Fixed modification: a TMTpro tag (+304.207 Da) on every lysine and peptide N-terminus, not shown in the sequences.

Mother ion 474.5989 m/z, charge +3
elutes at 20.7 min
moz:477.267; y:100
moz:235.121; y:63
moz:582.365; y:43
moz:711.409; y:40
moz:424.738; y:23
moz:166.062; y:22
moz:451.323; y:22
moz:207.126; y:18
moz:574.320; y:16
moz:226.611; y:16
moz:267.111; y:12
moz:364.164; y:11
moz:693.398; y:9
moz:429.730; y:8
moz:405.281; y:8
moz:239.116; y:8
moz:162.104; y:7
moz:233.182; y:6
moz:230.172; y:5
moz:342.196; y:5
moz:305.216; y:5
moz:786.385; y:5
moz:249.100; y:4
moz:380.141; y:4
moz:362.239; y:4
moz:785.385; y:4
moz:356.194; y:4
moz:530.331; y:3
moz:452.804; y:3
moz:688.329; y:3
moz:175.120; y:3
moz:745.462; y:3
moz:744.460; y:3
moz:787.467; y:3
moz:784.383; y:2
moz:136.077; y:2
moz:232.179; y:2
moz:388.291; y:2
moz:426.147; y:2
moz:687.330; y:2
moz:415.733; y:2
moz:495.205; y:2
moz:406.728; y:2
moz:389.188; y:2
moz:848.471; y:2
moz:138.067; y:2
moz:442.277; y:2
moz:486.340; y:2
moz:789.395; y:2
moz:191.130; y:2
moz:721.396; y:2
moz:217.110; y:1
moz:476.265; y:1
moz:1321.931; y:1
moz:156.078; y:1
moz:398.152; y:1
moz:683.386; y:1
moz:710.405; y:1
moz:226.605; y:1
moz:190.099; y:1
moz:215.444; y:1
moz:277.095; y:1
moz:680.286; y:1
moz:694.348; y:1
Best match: GDPHEMK
Confidence: secure
Elemental formula: C49[13C]14H102N12[15N]4O18S
Theoretical neutral mass: 1420.7630 Da
Mass error: +8.4 ppm
Backbone bonds with an ion: 6 of 6
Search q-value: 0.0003
Protein: NADH dehydrogenase [ubiquinone] 1 alpha subcomplex subunit 10, mitochondrial (Ndufa10, Q99LC3)
Protein's organism: Mus musculus
Identified fragments: 207.126 (internal-PH-CO) | 235.121 (internal-PH) | 239.116 (internal-HE-CO) | 249.100 (internal-HE-H2O) | 267.111 (internal-HE) | 305.216 (tag ion) | 356.194 (b4 2+) | 362.239 (b1) | 364.164 (internal-PHE) | 380.141 (internal-HEM-H2O) | 398.152 (internal-HEM) | 415.733 (y4-H2O 2+) | 424.738 (y4 2+) | 451.323 (y1) | 477.267 (b2) | 495.205 (internal-PHEM) | 574.320 (b3) | 582.365 (y2) | 693.398 (y3-H2O) | 711.409 (y3) | 848.471 (y4)

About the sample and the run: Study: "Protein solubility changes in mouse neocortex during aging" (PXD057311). Species: Mus musculus. The study examines how protein solubility changes in mouse neocortex during aging, profiling the insoluble proteome (insolubilome) as a readout of proteostasis. Neocortex tissue fractions from mice of different ages were labelled with 18-plex TMT, pooled and fractionated, so every run contains all conditions. Sample details: run type: fraction series; material: neocortex; fraction: basic pH fraction 54. The proteins underwent trypsin digestion. Acquisition details: instrument Orbitrap Exploris 480, fragmentation HCD.